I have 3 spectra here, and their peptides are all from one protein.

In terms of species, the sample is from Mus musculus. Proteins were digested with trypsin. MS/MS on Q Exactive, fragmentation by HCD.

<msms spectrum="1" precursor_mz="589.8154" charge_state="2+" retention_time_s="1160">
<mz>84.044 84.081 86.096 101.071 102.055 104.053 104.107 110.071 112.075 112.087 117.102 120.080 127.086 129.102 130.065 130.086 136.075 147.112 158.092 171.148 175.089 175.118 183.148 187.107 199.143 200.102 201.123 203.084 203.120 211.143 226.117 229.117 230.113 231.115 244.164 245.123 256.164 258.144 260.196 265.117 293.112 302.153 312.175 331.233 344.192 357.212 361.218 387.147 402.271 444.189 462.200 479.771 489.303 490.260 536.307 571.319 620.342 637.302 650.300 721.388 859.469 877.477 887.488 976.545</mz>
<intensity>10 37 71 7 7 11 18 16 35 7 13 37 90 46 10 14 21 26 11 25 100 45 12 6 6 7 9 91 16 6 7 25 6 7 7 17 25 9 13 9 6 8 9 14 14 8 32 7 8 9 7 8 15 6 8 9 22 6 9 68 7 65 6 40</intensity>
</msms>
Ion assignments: 147.11 y1 +K; 260.20 y2 +L; 331.23 y3 +A; 402.27 y4 +A; 489.30 y5 +S; 620.34 y6 +M; 721.39 y7 +T; 877.48 y8 +K[Formyl]; 976.55 y9 +V; 203.08 b2 +AM; 302.15 b3 +V; 129.10 y1-H2O; 130.09 y1-NH3; 859.47 y8-H2O; 479.77 y9-H2O++; 175.09 a2; 203.12 internal MV-CO; 230.11 internal SAA; 231.12 internal MV; 256.16 internal VK[Formyl]; 258.14 internal K[Formyl]T; 357.21 internal VK[Formyl]T; 84.08 immonium K-NH3; 86.10 immonium L/I; 104.05 immonium M
Proposed sequence: AMVK[Formyl]TMSAALK (prob. 90%)

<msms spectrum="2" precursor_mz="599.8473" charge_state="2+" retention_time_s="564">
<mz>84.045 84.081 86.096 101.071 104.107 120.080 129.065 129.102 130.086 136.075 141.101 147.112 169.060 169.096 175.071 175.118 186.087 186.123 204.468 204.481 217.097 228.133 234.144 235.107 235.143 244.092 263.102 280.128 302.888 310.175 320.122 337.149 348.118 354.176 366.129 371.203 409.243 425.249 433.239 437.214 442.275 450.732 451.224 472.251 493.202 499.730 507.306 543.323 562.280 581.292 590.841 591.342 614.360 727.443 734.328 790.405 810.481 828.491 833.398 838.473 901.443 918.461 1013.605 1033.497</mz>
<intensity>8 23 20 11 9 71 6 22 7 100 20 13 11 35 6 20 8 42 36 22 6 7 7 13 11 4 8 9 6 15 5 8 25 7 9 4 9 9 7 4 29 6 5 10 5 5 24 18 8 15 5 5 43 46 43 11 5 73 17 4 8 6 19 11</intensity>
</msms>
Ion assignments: 175.12 y1 +R; 442.28 y4 +PAV; 543.32 y5 +T; 614.36 y6 +A; 727.44 y7 +L; 828.49 y8 +T; 1013.61 y9 +K[Carbamidomethyl]; 507.31 y9++; 186.09 b2 +GQ; 371.20 b3 +K[Carbamidomethyl]; 472.25 b4 +T; 425.25 y4-NH3; 810.48 y8-H2O; 169.06 b2-NH3; 354.18 b3-NH3; 590.84 precursor-H2O++; 84.05 immonium Q-NH3; 86.10 immonium L/I; 101.07 immonium Q; 591.34 precursor-H2O++ M+1
Proposed sequence: GQK[Carbamidomethyl]TLATPAVR (prob. 90%)

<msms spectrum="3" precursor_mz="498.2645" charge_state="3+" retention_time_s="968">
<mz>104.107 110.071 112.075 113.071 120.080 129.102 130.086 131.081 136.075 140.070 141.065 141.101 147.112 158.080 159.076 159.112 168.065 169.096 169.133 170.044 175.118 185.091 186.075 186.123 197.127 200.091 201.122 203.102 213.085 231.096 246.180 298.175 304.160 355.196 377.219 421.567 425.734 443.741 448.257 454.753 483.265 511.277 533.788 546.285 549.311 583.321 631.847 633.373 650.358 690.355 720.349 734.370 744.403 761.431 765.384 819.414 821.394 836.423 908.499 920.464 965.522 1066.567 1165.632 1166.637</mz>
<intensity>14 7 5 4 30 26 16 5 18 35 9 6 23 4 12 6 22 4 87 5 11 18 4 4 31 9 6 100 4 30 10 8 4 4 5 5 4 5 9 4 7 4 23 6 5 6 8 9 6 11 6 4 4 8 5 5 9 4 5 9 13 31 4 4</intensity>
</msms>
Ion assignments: 147.11 y1 +K; 246.18 y2 +V; 377.22 y3 +M; 448.26 y4 +A; 633.37 y5 +K[Carbamidomethyl]; 761.43 y6 +Q; 908.50 y7 +F; 454.75 y7++; 965.52 y8 +G; 483.27 y8++; 1066.57 y9 +T; 533.79 y9++; 1165.63 y10 +V; 583.32 y10++; 631.85 y11++ +P; 421.57 y11+++; 231.10 b2 +TE; 129.10 y1-H2O; 130.09 y1-NH3; 744.40 y6-NH3; 213.09 b2-H2O; 203.10 a2; 131.08 internal TG-CO; 141.07 internal TG-H2O; 159.08 internal TG; 169.13 internal PV-CO; 197.13 internal PV; 201.12 internal VT; 298.18 internal PVT; 355.20 internal PVTG; 120.08 immonium F; 1166.64 y10 M+1
Proposed sequence: TEPVTGFQK[Carbamidomethyl]AMVK (prob. 90%)

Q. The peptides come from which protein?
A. Lipoamide acyltransferase component of branched-chain alpha-keto acid dehydrogenase complex, mitochondrial (Dbt, P53395).

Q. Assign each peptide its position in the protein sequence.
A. GQKTLATPAVR (168-178), TEPVTGFQKAMVK (253-265), AMVKTMSAALK (262-272).

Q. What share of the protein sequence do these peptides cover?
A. 31 of the 482 residues, or 6%.